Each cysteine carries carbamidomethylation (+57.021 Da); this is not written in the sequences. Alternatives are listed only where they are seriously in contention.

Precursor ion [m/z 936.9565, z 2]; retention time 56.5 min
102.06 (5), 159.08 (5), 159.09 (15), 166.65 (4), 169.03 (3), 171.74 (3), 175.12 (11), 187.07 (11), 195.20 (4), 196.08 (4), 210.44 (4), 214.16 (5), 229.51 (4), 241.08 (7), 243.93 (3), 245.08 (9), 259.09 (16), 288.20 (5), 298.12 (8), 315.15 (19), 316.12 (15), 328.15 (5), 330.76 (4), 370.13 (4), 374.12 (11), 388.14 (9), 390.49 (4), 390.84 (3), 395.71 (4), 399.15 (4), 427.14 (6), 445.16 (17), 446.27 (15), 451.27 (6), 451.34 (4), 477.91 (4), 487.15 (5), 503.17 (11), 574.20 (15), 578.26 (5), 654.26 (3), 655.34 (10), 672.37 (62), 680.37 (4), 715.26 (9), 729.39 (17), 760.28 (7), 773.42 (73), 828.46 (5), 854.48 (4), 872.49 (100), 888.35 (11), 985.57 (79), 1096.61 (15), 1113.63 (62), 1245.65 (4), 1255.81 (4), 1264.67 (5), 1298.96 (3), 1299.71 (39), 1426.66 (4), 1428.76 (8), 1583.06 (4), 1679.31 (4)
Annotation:
872.49	y8
985.57	y9
773.42	y7
1113.63	y10
672.37	y6
1299.71	y11
315.15	internal WQ
445.16	b4
259.09	internal EE
574.20	b5
446.27	y4
1096.61	y10-NH3
316.12	b3
159.09	immonium W
374.12	internal DEE
503.17	internal DEEE
187.07	b2
175.12	y1
888.35	b7
655.34	y6-NH3
388.14	internal EEE
245.08	internal DE
1428.76	y12
241.08	internal EE-H2O
760.28	b6
427.14	b4-H2O
328.15	internal TPQ[+0.9840]
288.20	y2
159.08	a2
102.06	immonium E
854.48	y8-H2O
370.13	internal EEE-H2O
Suggested sequence: ADEEEWQIVTPQ[+0.9840]TGLR [99%]
PTMs: deamidation on Q12 | Calculated monoisotopic mass: 1871.8901 Da | Explained intensity: 82% | Source protein: Titin (TTN, Q8WZ42) | Protein positions: 24888-24903 | Protein's organism: Homo sapiens

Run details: Species of origin: Homo sapiens. Recorded for this sample: clinical group: histologically normal; time: adult; material: heart; extract: basic reversed-phase peptide fractionation; method: basic reversed-phase fractionation, LTQ Orbitrap Velos; fraction: 20. Digested with trypsin. The experiment used HCD for fragmentation.